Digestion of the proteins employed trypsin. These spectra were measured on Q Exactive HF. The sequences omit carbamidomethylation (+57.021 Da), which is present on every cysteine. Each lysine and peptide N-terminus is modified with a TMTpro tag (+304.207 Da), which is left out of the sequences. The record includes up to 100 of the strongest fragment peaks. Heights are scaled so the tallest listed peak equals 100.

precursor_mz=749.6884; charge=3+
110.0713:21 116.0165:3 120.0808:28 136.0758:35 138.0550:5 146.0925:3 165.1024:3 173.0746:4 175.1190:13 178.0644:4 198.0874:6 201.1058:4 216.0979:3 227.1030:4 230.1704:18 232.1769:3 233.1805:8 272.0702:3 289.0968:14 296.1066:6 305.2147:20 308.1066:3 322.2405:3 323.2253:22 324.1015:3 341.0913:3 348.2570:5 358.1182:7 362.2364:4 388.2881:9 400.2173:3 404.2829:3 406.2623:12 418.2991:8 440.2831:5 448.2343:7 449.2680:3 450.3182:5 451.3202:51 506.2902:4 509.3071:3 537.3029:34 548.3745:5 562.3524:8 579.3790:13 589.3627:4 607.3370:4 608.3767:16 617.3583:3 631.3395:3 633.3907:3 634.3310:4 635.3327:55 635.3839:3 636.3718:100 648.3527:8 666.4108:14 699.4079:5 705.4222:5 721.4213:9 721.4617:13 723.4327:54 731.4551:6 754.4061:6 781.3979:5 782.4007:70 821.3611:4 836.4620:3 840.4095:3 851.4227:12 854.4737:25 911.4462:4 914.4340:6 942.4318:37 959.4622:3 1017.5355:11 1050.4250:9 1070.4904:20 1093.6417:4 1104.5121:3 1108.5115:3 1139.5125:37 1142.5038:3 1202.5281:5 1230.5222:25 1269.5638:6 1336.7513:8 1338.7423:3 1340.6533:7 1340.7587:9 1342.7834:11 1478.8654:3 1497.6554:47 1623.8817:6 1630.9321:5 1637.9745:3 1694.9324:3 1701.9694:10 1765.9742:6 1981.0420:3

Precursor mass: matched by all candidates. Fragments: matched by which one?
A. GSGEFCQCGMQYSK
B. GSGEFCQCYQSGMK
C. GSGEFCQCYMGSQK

Answer: C
Matching b and y ions: 10 for A, 11 for B and 14 for C.

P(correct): 99%
Assigned peaks: imm. F 120.0808; imm. Y 136.0758; tag ion 305.2147; b1 362.2364; b2 449.2680; y1 451.3202; b3 506.2902; y2-NH3 562.3524; y2 579.3790; a4 607.3370; b4 635.3327; y3 666.4108; y4-H2O 705.4222; y4 723.4327; a5 754.4061; b5 782.4007; y5-H2O 836.4620; y5 854.4737; a6 914.4340; b6 942.4318; y6 1017.5355; b7 1070.4904; a8 1202.5281; b8 1230.5222